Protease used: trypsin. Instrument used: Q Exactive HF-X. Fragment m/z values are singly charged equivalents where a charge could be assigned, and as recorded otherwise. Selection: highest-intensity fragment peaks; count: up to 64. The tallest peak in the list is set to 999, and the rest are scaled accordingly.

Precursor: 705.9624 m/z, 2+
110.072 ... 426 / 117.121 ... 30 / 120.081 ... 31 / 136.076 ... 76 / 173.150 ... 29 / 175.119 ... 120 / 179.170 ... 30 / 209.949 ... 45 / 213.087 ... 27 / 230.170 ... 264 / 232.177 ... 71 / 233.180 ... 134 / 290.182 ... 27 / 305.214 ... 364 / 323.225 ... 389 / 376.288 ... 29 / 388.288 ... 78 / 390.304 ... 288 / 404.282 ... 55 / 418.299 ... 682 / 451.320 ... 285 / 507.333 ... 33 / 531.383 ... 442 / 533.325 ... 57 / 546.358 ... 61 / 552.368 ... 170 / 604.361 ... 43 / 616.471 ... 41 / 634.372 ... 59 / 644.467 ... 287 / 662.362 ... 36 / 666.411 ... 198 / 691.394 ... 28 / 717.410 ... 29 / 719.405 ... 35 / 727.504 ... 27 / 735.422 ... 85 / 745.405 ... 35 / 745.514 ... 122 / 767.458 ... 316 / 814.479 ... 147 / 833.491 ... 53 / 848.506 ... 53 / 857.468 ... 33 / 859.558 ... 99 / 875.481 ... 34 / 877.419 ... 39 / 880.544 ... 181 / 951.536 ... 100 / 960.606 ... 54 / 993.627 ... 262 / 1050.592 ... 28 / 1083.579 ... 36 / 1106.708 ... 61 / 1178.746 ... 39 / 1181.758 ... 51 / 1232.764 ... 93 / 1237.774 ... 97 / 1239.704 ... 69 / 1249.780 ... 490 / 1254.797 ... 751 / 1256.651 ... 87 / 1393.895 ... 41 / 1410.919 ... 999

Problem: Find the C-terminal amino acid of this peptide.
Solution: Lysine [K].

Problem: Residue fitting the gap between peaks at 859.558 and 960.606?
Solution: Taking the difference yields 101.048, in agreement with threonine (T), residue mass 101.048.

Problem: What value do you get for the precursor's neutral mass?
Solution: 1409.910 Da, i.e. (m/z − 1.00728) × 2.

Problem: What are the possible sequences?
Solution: [+304.2071]-ILLTNTK[+304.2071] 0.99

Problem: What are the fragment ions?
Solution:
tag ion	305.214
a(1)+	390.304
b(1)+	418.299
y(1)+	451.320
b(2)+	531.383
y(2)+	552.368
a(3)+	616.471
b(3)+	644.467
y(3)+	666.411
b(4)-H2O+	727.504
b(4)+	745.514
y(4)+	767.458
b(5)+	859.558
y(5)+	880.544
b(6)+	960.606
y(6)+	993.627
p+	1410.919